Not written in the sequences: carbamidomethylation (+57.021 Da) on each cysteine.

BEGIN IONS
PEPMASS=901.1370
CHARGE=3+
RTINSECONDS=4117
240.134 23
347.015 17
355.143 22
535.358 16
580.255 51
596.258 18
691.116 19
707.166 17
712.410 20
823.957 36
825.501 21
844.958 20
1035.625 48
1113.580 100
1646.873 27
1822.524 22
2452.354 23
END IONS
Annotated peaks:
mz,ion
712.410,y7
825.501,y8
1035.625,y10
1646.873,y15
823.957,y15++
1113.580,y20++
355.143,internal PPC
580.255,internal PPCPQ
Peptide: AFSK[Acetyl]PPCPQPPCKEPILAAQAVPR
Probability: 55%
Observed mass: 2700.389 Da

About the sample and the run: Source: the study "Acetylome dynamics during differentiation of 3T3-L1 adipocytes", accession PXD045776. The sample was sourced from Mus musculus. Peptides were produced with trypsin as the protease. Data acquired on Q Exactive HF.